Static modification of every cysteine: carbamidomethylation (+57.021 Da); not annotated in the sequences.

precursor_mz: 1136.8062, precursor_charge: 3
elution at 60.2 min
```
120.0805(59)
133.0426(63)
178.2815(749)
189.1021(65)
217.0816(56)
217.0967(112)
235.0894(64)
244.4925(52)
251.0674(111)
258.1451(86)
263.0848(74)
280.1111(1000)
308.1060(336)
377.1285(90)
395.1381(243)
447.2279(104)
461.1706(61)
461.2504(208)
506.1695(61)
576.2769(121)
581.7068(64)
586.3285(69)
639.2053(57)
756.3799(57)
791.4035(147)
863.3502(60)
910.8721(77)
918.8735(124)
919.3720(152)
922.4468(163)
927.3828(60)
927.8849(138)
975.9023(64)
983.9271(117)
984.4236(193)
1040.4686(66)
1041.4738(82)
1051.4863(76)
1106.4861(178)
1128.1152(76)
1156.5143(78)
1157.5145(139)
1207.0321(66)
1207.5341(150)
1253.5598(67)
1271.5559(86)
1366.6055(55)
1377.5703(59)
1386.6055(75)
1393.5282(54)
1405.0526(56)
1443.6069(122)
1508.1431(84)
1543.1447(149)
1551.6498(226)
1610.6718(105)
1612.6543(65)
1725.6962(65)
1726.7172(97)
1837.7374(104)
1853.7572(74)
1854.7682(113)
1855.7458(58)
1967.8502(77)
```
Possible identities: {"CFSEDNNETTMLIQDDENNSEMSKDWQK": "99%"}
Modified residues: only the fixed ones; Chemical formula: C138H210N38O57S3; Monoisotopic mass: 3407.3864 Da; Mass error: +3.0 ppm; Bonds covered: 17 of 27; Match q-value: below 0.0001; Protein: Ubiquitin carboxyl-terminal hydrolase 33 (USP33, Q8TEY7)
Peak assignments:
```
120.0805(59) = F immonium
133.0426(63) = a1
178.2815(749) = ?
189.1021(65) = ?
217.0816(56) = int. SE
217.0967(112) = ?
235.0894(64) = ?
244.4925(52) = ?
251.0674(111) = ?
258.1451(86) = y2-NH3
263.0848(74) = ?
280.1111(1000) = a2
308.1060(336) = b2
377.1285(90) = b3-H2O
395.1381(243) = b3
447.2279(104) = int. TTML
461.1706(61) = ?
461.2504(208) = y3
506.1695(61) = b4-H2O
576.2769(121) = y4
581.7068(64) = ?
586.3285(69) = ?
639.2053(57) = b5
756.3799(57) = ?
791.4035(147) = y6
863.3502(60) = y14++
910.8721(77) = ?
918.8735(124) = y15-NH3++
919.3720(152) = y15-NH3++ isotope
922.4468(163) = y7
927.3828(60) = y15++
927.8849(138) = ?
975.9023(64) = ?
983.9271(117) = y16++
984.4236(193) = y16++ isotope
1040.4686(66) = y17++
1041.4738(82) = ?
1051.4863(76) = y8
1106.4861(178) = ?
1128.1152(76) = ?
1156.5143(78) = y19++
1157.5145(139) = ?
1207.0321(66) = y20++
1207.5341(150) = y20++ isotope
1253.5598(67) = ?
1271.5559(86) = y21++
1366.6055(55) = y11
1377.5703(59) = ?
1386.6055(75) = ?
1393.5282(54) = ?
1405.0526(56) = ?
1443.6069(122) = ?
1508.1431(84) = ?
1543.1447(149) = ?
1551.6498(226) = ?
1610.6718(105) = y13
1612.6543(65) = ?
1725.6962(65) = y14
1726.7172(97) = ?
1837.7374(104) = ?
1853.7572(74) = y15
1854.7682(113) = y15 isotope
1855.7458(58) = ?
1967.8502(77) = ?
```

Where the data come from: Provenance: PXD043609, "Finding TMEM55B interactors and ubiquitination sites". Species sampled: Homo sapiens. Recorded for this sample: strain: U2OS; material: cells; genotype: overexpression of TMEM55B-GFP; extract: GFP immunoprecipitation, gel bands. Digestion was done with trypsin. Instrument: Orbitrap Fusion Lumos, HCD.